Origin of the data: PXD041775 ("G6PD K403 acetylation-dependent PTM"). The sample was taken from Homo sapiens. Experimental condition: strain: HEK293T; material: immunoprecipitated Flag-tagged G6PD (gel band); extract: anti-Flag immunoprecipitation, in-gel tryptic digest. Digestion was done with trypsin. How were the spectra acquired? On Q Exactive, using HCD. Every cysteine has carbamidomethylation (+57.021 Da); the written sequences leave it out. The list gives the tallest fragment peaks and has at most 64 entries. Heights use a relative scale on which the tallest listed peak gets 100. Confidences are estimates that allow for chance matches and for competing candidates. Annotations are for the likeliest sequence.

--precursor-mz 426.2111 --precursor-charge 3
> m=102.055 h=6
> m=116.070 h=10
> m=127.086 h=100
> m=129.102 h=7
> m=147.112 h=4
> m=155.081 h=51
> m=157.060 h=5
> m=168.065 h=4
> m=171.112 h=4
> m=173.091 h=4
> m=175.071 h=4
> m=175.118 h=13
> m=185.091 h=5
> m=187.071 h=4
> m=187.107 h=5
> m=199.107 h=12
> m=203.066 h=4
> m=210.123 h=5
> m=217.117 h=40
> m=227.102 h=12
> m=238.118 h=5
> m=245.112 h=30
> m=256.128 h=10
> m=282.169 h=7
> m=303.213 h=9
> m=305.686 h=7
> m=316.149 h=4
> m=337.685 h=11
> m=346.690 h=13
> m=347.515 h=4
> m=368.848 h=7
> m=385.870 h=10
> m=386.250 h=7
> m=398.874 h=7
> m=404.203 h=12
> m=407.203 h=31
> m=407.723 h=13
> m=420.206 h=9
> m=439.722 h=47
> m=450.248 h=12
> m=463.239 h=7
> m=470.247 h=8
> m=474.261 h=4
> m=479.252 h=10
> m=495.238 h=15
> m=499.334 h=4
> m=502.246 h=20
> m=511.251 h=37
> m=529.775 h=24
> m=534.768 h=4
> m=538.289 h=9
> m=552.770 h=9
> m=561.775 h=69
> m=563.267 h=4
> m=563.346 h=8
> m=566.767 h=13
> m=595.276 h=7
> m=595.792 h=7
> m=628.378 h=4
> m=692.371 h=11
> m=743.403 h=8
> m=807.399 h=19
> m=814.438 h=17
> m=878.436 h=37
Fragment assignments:
m/z 102.06: imm. E
m/z 127.09: a2
m/z 155.08: b2
m/z 171.11: internal-PT-28
m/z 175.12: y1
m/z 187.07: internal-AD
m/z 199.11: internal-PT
m/z 217.12: y3-17(2+)
m/z 227.10: internal-TE[+14.0157]-18
m/z 238.12: b3-18
m/z 245.11: internal-TE[+14.0157]
m/z 256.13: b3
m/z 282.17: y4(2+)
m/z 303.21: y2
m/z 316.15: internal-TE[+14.0157]A
m/z 337.69: y5-18(2+)
m/z 346.69: y5(2+)
m/z 386.25: y3-64
m/z 404.20: y6(2+)
m/z 407.20: y10(3+)
m/z 407.72: y7-64(2+)
m/z 420.21: precursor-18(3+)
m/z 439.72: y7(2+)
m/z 450.25: y3
m/z 479.25: y8-64(2+)
m/z 499.33: y4-64
m/z 502.25: y8-18(2+)
m/z 511.25: y8(2+)
m/z 529.78: y9-64(2+)
m/z 552.77: y9-18(2+)
m/z 561.78: y9(2+)
m/z 628.38: y5-64
m/z 692.37: y5
m/z 743.40: y6-64
m/z 807.40: y6
m/z 814.44: y7-64
m/z 878.44: y7
Best match: GPTE[+14.0157]ADELM[+15.9949]KR (0.90)
Mods: methylation on E4 and oxidation on M9 | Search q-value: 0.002 | Measured neutral mass: 1275.611 Da | Order not fixed by the main ion series: none